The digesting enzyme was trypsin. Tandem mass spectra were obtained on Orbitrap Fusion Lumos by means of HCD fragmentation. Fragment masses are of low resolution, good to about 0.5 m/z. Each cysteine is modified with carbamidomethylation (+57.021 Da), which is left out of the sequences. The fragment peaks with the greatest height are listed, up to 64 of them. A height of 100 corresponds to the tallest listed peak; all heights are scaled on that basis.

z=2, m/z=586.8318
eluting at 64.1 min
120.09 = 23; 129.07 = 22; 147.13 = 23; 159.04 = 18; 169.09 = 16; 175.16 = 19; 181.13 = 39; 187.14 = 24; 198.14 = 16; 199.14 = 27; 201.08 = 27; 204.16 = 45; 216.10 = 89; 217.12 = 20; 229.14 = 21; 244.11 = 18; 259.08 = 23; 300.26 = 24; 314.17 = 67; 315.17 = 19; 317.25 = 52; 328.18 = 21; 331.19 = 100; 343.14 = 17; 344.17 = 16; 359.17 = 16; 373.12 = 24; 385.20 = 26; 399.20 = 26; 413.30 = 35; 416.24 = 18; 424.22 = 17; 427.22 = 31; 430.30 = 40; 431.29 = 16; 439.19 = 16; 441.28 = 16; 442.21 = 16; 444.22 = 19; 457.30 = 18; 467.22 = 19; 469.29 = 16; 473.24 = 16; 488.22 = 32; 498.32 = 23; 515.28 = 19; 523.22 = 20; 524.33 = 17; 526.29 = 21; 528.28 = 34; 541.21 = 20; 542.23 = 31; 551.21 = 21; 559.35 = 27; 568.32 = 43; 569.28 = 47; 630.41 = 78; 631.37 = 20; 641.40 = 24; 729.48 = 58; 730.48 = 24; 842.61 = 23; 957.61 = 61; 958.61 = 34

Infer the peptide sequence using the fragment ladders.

The precursor at m/z 586.8318 with charge 2+ has a neutral mass of 1171.649 Da.

y ions, from the C-terminus, starting at water plus a proton (19.018):
y1 147.13: +128.11 = K/Q
y2 204.16: +57.03 = G
y3 317.25: +113.09 = L/I
y4 430.30: +113.05 = L/I
y5 559.35: +129.05 = E
y6 630.41: +71.06 = A
y7 729.48: +99.07 = V
y8 842.61: +113.13 = L/I
y9 957.61: +115.00 = D
MH+ minus the last y ion: 215.05 = perhaps K/Q + S, or N + T (order unknown)

b ladder (N-terminus first), start = proton (1.007):
b2 216.10: +215.09 = perhaps K/Q + S, or N + T (order unknown)
b3 331.19: +115.09 = D
b4 444.22: +113.03 = L/I

Together the steps give {215.09}DLVAELLG(K/Q), with each open stretch written as its mass. Each L may be isoleucine.

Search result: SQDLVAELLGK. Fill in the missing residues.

SQ accounts for the 215.09 gap (calc. 215.091).
Calculated mass 1171.645 Da; observed 1171.649 Da.

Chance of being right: 0.99
Matched peaks:
331.19 → b3
216.10 → b2
630.41 → y6
314.17 → b3-NH3
957.61 → y9
729.48 → y7
317.25 → y3
204.16 → y2
430.30 → y4
958.61 → y9 13C
427.22 → b4-NH3
199.14 → b2-NH3
559.35 → y5
300.26 → y3-NH3
730.48 → y7 13C
187.14 → y2-NH3
842.61 → y8
147.13 → y1
129.07 → y1-H2O
526.29 → b5-NH3
631.37 → y6 13C
515.28 → a5
444.22 → b4
416.24 → a4
431.29 → y4 13C
198.14 → b2-H2O